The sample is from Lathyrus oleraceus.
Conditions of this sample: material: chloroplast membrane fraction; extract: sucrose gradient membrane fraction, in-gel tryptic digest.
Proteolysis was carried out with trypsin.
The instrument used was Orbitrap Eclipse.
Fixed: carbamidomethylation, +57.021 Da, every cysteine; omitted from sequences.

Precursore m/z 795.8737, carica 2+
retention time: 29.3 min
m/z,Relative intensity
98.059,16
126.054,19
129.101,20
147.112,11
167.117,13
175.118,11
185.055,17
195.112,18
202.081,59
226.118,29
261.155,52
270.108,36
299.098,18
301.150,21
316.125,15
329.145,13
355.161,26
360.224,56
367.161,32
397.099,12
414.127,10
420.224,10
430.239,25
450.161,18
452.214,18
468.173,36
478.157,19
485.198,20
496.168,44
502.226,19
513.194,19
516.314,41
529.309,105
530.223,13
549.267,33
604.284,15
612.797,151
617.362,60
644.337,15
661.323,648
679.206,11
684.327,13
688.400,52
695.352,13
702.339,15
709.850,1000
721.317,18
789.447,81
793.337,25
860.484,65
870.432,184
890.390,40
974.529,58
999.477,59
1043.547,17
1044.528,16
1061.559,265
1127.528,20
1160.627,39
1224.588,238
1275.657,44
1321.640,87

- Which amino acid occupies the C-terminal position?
  The residue is arginine (R).

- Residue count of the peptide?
  A total of 15 residues.

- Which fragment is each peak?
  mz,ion
175.118,y1
430.239,y4
529.309,y5
644.337,y6
870.432,y8
999.477,y9
1127.528,y10
1224.588,y11
612.797,y11++
1321.640,y12
661.323,y12++
709.850,y13++
270.108,b3
367.161,b4
721.317,b7
604.284,y11-NH3++
167.117,internal PP-CO
195.112,internal PP
226.118,internal PQ
355.161,internal PQE
420.224,internal PPPQ
452.214,internal PPQE
549.267,internal PPPQE

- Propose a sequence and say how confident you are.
  GDPPPQEPEDVGPTR
Assignment confidence: 0.99

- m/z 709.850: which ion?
  Peak m/z 709.850 -> y13++: the last 13 residues (PPPQEPEDVGPTR), charge 2+.

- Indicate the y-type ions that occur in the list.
  y1, y4, y5, y6, y8, y9, y10, y11, y12 and y13.

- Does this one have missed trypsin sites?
  No missed sites.

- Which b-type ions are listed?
  b3, b4 and b7.